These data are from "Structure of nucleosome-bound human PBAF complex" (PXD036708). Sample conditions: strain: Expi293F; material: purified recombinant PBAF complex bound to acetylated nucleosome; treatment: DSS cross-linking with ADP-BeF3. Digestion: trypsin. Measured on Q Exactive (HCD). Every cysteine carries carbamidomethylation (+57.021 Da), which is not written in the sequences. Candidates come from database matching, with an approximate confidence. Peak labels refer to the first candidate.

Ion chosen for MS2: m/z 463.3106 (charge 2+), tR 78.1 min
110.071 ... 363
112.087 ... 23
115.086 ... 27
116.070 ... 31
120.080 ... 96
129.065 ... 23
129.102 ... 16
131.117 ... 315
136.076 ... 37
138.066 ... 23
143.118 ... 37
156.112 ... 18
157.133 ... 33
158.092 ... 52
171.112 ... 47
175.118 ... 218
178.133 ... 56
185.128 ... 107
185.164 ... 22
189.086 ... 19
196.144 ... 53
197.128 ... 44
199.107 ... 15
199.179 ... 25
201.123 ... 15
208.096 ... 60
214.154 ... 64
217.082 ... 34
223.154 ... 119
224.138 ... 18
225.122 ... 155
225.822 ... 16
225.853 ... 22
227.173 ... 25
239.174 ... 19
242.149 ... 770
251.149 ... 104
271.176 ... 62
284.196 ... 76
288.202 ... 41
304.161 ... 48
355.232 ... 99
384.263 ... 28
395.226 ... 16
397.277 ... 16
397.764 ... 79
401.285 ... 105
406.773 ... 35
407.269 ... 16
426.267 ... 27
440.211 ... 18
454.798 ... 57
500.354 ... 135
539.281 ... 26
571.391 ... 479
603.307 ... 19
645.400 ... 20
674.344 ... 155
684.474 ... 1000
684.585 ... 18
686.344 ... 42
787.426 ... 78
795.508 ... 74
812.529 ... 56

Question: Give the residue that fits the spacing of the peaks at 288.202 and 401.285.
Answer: Gap of 113.083 observed, consistent with residue mass 113.084 for leucine or isoleucine (L/I).

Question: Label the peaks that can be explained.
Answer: y1 +R at 175.118, y2 +L at 288.202, y3 +I at 401.285, y4 +V at 500.354, y5 +A at 571.391, y6 +I at 684.474, y7 +Q at 812.529, y7^2 at 406.773, b2 +LQ at 242.149, b3 +I at 355.232, b4 +A at 426.267, y1-NH3 at 158.092, y2-NH3 at 271.176, y3-NH3 at 384.263, y7-NH3 at 795.508, b2-H2O at 224.138, b2-NH3 at 225.122, a2 at 214.154, parent-NH3^2 at 454.798, internal AV-CO at 143.118, internal IA-CO at 157.133, internal AV at 171.112, internal IA at 185.128, internal IL-CO at 199.179, internal IL at 227.173, internal IAV at 284.196, internal IAVI at 397.277, R-NH3 immonium at 112.087

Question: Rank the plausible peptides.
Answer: LQIAVILR
Estimated probability: 0.99

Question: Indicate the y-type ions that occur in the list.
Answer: y1, y2, y3, y4, y5, y6 and y7.

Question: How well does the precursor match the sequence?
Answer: A theoretical m/z of 463.3133 puts the error at -5.8 ppm.